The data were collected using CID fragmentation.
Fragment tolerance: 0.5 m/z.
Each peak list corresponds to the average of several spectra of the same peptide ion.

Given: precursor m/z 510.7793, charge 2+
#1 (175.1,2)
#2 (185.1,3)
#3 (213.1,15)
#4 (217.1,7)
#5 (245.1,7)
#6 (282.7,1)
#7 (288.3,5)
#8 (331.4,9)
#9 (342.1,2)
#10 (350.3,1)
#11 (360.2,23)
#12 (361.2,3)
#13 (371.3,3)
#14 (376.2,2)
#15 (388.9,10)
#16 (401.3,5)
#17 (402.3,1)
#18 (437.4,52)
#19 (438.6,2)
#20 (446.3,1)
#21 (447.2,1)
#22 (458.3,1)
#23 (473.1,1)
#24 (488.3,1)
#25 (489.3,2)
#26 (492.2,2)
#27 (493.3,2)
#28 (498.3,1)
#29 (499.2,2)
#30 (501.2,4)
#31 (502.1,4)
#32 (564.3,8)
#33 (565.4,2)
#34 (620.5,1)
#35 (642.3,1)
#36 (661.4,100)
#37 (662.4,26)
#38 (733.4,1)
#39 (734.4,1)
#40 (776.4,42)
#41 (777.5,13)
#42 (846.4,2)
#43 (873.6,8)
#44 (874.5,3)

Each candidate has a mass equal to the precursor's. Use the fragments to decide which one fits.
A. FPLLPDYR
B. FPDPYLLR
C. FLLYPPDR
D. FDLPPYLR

FPDPYLLR, option B.

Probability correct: 99%
Annotation:
217.1 a2
245.1 b2
288.3 y2
331.4 y5 2+
360.2 b3
361.2 b3 iso1
388.9 y6 2+
401.3 y3
402.3 y3 iso1
437.4 y7 2+
564.3 y4
565.4 y4 iso1
661.4 y5
662.4 y5 iso1
733.4 b6
776.4 y6
777.5 y6 iso1
873.6 y7
874.5 y7 iso1